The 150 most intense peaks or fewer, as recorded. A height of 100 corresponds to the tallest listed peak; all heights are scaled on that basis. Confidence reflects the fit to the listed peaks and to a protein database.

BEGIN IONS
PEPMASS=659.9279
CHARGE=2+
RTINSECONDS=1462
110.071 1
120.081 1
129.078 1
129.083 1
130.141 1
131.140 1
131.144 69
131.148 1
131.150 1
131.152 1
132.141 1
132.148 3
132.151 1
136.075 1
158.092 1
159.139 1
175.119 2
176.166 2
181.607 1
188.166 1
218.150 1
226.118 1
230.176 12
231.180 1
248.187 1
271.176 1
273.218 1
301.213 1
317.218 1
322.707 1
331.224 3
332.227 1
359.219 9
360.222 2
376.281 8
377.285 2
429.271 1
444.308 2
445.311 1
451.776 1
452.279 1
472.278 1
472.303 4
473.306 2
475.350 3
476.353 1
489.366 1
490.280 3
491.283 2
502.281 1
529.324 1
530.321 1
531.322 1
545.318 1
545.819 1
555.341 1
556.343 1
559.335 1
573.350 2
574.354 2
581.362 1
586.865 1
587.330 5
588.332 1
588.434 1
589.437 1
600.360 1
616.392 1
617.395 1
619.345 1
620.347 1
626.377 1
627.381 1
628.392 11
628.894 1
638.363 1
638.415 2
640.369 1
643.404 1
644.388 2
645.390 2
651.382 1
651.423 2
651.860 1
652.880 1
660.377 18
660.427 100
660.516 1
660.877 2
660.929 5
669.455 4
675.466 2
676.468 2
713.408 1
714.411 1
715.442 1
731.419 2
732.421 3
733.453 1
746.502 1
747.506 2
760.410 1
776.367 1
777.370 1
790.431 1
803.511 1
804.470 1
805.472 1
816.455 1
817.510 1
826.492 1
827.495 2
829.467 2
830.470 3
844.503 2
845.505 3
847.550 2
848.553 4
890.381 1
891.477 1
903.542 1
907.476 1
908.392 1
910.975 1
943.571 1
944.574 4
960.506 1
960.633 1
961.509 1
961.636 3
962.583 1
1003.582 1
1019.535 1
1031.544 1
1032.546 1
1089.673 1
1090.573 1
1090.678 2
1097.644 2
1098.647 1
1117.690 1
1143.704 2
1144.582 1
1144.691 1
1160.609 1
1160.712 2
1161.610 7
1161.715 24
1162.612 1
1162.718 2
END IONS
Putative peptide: (+229.16)-EITASLVK(+229.16)
Posterior probability: 99%
PTMs: a TMT 6/10/11-plex tag on the N-terminus and a TMT 6/10/11-plex tag on K8 | Elemental formula: C54[13C]8H109N11[15N]2O17 | Theoretical neutral mass: 1317.8273 Da | Precursor error: +10.5 ppm | Explained intensity: 32% | Bond coverage: 7 of 7 | Protein's organism: Escherichia coli | Neutral mass: 1317.841 Da | Specificity: one end was not made by the enzyme | Order not shown by the fragments: none
Ion assignments: 130.141 is reporter; 131.140 is reporter; 131.144 is reporter; 131.148 is reporter; 131.150 is reporter; 131.152 is reporter; 331.224 is a1; 332.227 is a1 isotope; 359.219 is b1; 360.222 is b1 isotope; 376.281 is y1; 377.285 is y1 isotope; 444.308 is a2; 445.311 is a2 isotope; 472.303 is b2; 473.306 is b2 isotope; 475.350 is y2; 476.353 is y2 isotope; 555.341 is b3-H2O; 573.350 is b3; 574.354 is b3 isotope; 588.434 is y3; 589.437 is y3 isotope; 616.392 is a4; 626.377 is b4-H2O; 644.388 is b4; 651.423 is p-NH3++; 675.466 is y4; 713.408 is b5-H2O; 731.419 is b5; 746.502 is y5; 826.492 is b6-H2O; 844.503 is b6; 847.550 is y6; 943.571 is b7; 960.633 is y7

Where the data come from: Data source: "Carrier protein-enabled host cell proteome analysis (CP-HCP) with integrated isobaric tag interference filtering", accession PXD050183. Taxonomy: Escherichia coli. The sample: strain: DH5-alpha; material: cell lysate digest; medium: LB broth. enzyme=trypsin. Spectra from Orbitrap Fusion, fragmentation method HCD.